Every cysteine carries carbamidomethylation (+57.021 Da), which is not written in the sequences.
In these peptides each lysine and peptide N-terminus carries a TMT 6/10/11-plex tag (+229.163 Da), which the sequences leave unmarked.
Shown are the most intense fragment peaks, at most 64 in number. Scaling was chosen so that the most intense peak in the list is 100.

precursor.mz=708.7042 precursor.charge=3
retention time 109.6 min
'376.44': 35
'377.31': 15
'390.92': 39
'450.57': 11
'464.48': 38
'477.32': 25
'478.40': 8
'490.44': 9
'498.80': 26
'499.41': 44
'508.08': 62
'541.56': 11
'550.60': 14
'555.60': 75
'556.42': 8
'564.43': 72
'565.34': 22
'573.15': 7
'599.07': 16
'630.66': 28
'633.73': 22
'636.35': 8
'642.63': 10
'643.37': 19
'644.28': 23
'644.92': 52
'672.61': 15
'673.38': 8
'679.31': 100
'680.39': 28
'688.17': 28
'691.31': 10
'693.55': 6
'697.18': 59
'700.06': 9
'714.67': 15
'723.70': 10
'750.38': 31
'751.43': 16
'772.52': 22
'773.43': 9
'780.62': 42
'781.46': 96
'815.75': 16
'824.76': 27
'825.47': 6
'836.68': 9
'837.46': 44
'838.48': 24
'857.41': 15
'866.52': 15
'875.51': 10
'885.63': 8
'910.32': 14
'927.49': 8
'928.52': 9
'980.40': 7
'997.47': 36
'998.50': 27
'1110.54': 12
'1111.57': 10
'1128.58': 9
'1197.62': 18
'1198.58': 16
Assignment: LWNHFSICSADSTK 99%
Modified residues: only the fixed ones | Mass error: +1.5 ppm | Explained intensity: 60% | Backbone bonds with an ion: 10 of 13 | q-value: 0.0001 | From protein: Zinc finger BED domain-containing protein 4 (ZBED4, O75132) | Organism: Homo sapiens | Neutral mass: 2123.091 Da
Annotation: 679.31: y4, 555.60: y8²⁺ or b7-H2O²⁺, 564.43: y3 or b7²⁺, 508.08: b6²⁺, 837.46: y6, 499.41: y7²⁺, 780.62: b4 or b11²⁺, 390.92: b4²⁺, 464.48: b5²⁺, 997.47: y7, 376.44: y1, 750.38: y5, 688.17: b9²⁺, 680.39: y4 iso1, 824.76: b12²⁺, 998.50: y7 iso1, 477.32: y2, 838.48: y6 iso1, 644.28: b8²⁺, 643.37: b3, 1197.62: y9, 1198.58: y9 iso1, 751.43: y5 iso1, 1110.54: y8, 723.70: b10²⁺, 1111.57: y8 iso1, 927.49: b5, 478.40: y2 iso1, 980.40: y7-NH3

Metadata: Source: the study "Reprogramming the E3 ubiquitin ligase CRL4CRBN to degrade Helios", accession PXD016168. Organism of origin: Homo sapiens. Conditions of this sample: run type: fraction series; strain: Jurkat; material: cells; health: T-cell acute lymphoblastic leukemia cell line; time: 4 hours; tmt channels: vehicle (DMSO) x3, ALV1 1 µM, ALV2 1 µM; fraction: 3. Protease: trypsin. Which instrument and fragmentation? Orbitrap Fusion Lumos and CID. Fragment tolerance: 0.5 m/z.